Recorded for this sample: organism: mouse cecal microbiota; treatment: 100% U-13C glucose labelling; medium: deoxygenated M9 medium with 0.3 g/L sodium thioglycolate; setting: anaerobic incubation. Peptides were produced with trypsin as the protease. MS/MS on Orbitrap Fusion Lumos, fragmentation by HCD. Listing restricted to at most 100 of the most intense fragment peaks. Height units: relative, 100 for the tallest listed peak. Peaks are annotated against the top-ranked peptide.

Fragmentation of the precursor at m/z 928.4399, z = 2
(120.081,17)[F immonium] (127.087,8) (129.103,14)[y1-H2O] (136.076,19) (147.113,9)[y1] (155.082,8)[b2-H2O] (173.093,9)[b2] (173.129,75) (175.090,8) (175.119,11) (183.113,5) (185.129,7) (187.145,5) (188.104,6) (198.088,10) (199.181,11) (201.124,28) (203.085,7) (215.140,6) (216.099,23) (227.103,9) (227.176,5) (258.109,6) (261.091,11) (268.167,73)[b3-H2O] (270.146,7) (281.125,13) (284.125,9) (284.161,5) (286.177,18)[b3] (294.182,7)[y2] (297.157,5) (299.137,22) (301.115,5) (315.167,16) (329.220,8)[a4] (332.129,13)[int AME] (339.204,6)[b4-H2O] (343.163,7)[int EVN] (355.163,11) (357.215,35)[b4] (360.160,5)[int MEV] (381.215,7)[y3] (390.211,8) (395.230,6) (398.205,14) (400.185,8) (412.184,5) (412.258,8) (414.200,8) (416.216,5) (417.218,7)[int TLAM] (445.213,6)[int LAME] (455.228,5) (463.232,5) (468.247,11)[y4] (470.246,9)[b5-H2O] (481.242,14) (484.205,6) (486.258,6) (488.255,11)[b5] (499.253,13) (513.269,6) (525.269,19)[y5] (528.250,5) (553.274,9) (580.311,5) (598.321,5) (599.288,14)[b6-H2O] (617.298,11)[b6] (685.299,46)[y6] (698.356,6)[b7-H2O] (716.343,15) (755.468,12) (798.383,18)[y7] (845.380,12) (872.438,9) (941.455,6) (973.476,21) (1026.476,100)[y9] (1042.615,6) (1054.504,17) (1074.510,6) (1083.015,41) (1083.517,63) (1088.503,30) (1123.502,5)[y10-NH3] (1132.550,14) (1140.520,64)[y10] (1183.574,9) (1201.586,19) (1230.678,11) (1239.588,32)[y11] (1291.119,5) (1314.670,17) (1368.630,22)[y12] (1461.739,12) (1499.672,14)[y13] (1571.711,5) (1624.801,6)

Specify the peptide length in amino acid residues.
17 residues.

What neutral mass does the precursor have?
1854.865 Da, obtained as 2 × (m/z − 1.00728).

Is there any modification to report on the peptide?
Yes. What should be reported: carbamidomethylation on C12.

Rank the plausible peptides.
1. ATLAMEVNPMIC(cam)GSSFK (prob. 99%)
Apparently also in the isolation window: TVNTTVGPEQEYFLIDKEYYSQR, charge 3, m/z 927.45; its peaks: y1 175.119, b2 201.124, b3 315.167, y3 390.211, b4 416.216, y4 553.274, y5 716.343, y6 845.380, y7 973.476, y8 1088.503, y9 1201.586, y10 1314.670, y11 1461.739, y12 1624.801